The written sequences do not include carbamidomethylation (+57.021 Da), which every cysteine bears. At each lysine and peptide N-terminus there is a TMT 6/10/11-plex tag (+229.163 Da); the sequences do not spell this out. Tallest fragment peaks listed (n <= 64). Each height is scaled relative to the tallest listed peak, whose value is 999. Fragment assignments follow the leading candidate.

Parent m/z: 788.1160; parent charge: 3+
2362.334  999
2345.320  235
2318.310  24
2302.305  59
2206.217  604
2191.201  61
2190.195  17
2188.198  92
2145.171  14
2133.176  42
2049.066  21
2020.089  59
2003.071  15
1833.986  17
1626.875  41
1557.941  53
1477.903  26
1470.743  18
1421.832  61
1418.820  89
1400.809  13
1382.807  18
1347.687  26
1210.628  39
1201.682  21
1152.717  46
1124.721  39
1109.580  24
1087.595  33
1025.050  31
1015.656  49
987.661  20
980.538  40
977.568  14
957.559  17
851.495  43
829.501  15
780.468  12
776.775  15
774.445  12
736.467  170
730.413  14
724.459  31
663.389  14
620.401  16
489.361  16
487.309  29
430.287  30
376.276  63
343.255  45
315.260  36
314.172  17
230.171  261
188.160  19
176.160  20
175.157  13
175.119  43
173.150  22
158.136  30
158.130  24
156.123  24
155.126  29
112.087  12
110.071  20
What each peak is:
175.119 y1
736.467 y4
851.495 y5
980.538 y6
1109.580 y7
1210.628 y8
1347.687 y9
1833.986 y11
2020.089 y13
343.255 b1
430.287 b2
1015.656 b5
1152.717 b6
1382.807 b8
1626.875 b10
2003.071 y13-NH3
315.260 a1
987.661 a5
1124.721 a6
2362.334 parent
110.071 imm(H)
112.087 imm(R-NH3)
230.171 cleaved tag
Candidates, best first:
1. LSVKEHTEEDFKGR (99%)
Calculated mass: 2361.3261 Da; Mass error: +0.0 ppm; From protein: Large ribosomal subunit protein mL48 (MRPL48, Q96GC5); Neutral mass: 2361.326 Da; Residues whose order the peaks leave open: K4-E5, F11-G13

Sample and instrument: The origin of the sample is Homo sapiens. Experimental condition: strain: iPSC line with NKX2-1 GFP and SFTPC tdTomato reporters; material: iPSC-derived alveolar epithelial type 2 cells; genotype: doxycycline-inducible KRAS G12D in AAVS1; extract: whole proteome; tmt mix: doxycycline vs vehicle. enzyme=trypsin. The mass spectrometer used for acquisition was Q Exactive HF-X. These are deconvoluted peaks, so an ion of higher charge, the precursor included, can appear at its 1+ m/z.